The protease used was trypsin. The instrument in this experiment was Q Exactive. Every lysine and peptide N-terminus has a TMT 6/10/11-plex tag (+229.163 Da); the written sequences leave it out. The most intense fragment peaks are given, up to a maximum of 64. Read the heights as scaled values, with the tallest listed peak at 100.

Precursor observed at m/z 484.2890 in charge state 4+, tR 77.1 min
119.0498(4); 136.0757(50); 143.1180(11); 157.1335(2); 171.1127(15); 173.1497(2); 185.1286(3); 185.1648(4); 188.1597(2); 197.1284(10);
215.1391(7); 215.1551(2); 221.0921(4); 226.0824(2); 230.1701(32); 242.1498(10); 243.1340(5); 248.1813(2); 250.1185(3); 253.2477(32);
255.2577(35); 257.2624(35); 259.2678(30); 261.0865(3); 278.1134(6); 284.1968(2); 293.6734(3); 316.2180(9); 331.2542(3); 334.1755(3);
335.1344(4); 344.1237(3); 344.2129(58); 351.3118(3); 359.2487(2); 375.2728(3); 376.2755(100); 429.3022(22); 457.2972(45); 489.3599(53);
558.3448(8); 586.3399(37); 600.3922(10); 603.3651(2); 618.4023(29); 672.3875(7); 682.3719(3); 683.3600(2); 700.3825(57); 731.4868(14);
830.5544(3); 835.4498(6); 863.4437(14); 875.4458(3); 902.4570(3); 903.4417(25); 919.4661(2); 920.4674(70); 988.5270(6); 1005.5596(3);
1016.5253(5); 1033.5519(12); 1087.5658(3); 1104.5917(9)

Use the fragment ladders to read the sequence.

The 4+ precursor at m/z 484.2890 corresponds to a neutral mass of 1933.127 Da.

y ladder as read from the C-terminus, with water plus a proton (19.018) as the base:
y1 376.2755: +357.2577 = K(+229.16)
y2 489.3599: +113.0844 = L/I
y3 618.4023: +129.0424 = E
y4 731.4868: +113.0845 = L/I
y5 830.5544: +99.0676 = V
End of the y ladder to MH+: 1103.58 = residues not identified by this step

b ladder from the N-terminus, baseline proton = 1.007:
b1 344.2129: +343.2056 = N with the terminal +229.16
b2 457.2972: +113.0843 = L/I
b3 586.3399: +129.0427 = E
b4 700.3825: +114.0426 = N
b5 863.4437: +163.0612 = Y
b6 920.4674: +57.0237 = G
b7 1033.5519: +113.0845 = L/I
b8 1104.5917: +71.0398 = A

Matched peptide: NIENYGLAVLEIK. Calculated mass: 1933.129 Da. The ladders do not distinguish L from I.

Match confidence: high, 99%
Peak annotations: [(376.2755, "y(1)"), (920.4674, "b(6)"), (344.2129, "b(1)"), (700.3825, "b(4)"), (489.3599, "y(2)"), (136.0757, "imm. Y"), (457.2972, "b(2)"), (586.3399, "b(3)"), (230.1701, "cleaved tag"), (618.4023, "y(3)"), (903.4417, "b(6)-NH3"), (429.3022, "a(2)"), (171.1127, "int GL"), (731.4868, "y(4)"), (863.4437, "b(5)"), (1033.5519, "b(7)"), (143.1180, "int GL-CO"), (600.3922, "y(3)-H2O"), (242.1498, "int GLA"), (316.2180, "a(1)"), (1104.5917, "b(8)"), (558.3448, "a(3)"), (215.1391, "int IE-CO"), (672.3875, "a(4)"), (278.1134, "int NY"), (835.4498, "a(5)"), (243.1340, "int IE"), (1016.5253, "b(7)-NH3"), (335.1344, "int NYG"), (221.0921, "int YG"), (1005.5596, "a(7)"), (250.1185, "int NY-CO"), (185.1286, "int LA"), (1087.5658, "b(8)-NH3"), (682.3719, "b(4)-H2O"), (902.4570, "b(6)-H2O"), (334.1755, "int YGL"), (830.5544, "y(5)"), (284.1968, "int LAV"), (683.3600, "b(4)-NH3"), (359.2487, "y(1)-NH3"), (157.1335, "int LA-CO")]